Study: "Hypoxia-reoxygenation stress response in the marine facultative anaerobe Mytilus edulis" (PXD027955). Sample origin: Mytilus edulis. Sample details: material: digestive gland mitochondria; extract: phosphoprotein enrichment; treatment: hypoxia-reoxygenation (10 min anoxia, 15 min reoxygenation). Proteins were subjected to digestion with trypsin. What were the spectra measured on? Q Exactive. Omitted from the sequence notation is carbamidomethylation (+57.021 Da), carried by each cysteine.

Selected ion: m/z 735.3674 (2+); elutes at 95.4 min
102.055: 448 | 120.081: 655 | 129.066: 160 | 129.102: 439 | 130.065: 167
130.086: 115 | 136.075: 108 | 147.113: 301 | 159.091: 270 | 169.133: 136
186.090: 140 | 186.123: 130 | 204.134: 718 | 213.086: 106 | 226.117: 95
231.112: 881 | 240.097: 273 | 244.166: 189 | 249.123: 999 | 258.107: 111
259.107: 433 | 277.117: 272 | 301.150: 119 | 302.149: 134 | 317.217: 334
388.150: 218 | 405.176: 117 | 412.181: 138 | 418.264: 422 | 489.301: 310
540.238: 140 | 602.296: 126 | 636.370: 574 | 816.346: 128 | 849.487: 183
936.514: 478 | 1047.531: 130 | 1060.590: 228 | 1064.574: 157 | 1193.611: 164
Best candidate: EFEQSNVFATIGK
Estimated confidence: confident
Molecular formula: C66H100N16O22 | Cleavages seen: 10 of 12 | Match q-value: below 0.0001 | Source protein: SLC2A13 (MEDL_59130, A0A8S3UT14) | Residues: 247-259 | Taxon: Mytilus edulis | Observed mass: 1468.720 Da | Order not fixed by the main ion series: E1-F2, N6-V7
Annotated peaks:
147.113 y_1
204.134 y_2
317.217 y_3
418.264 y_4
489.301 y_5
636.370 y_6
849.487 y_8
936.514 y_9
1064.574 y_10
1193.611 y_11
277.117 b_2
129.102 y_1-18
130.086 y_1-17
186.123 y_2-18
259.107 b_2-18
388.150 b_3-18
816.346 b_7-18
102.055 a_1
249.123 a_2
240.097 internal EQ-18
258.107 internal EQ
301.150 internal SNV
405.176 internal FEQ
120.081 imm(F)